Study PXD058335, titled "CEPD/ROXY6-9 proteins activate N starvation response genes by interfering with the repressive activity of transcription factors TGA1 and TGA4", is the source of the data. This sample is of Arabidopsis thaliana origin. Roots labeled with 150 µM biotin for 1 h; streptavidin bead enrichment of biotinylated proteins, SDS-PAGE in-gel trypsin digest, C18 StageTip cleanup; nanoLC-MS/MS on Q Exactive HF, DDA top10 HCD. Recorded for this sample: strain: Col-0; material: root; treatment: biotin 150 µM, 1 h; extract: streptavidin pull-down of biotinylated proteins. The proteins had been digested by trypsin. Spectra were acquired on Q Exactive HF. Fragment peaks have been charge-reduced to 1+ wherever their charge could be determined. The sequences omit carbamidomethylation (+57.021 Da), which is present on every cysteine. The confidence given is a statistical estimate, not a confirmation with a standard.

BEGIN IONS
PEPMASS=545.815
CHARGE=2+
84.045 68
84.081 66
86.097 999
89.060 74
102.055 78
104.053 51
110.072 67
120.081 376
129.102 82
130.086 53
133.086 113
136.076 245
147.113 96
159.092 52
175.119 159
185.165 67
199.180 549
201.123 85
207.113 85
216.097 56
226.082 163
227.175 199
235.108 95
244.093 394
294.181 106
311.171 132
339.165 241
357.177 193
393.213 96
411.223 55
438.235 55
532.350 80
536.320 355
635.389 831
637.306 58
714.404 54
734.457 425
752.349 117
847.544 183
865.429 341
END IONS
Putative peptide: ENLVVTLFR (0.99)
Molecular formula: C50H83N13O14 | Theoretical neutral mass: 1089.6182 Da | Share of listed intensity explained: 61% | Bond coverage: 5 of 8 | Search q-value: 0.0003 | Observed mass: 1089.615 Da | Residues whose order the peaks leave open: E1-N2, T6-F8
Fragment ions:
* 175.119 = y1
* 536.320 = y4
* 635.389 = y5
* 734.457 = y6
* 847.544 = y7
* 244.093 = b2
* 357.177 = b3
* 226.082 = b2-H2O
* 339.165 = b3-H2O
* 438.235 = b4-H2O
* 102.055 = a1
* 216.097 = a2
* 201.123 = int(VT)
* 84.045 = imm E-H2O
* 86.097 = imm L/I
* 120.081 = imm F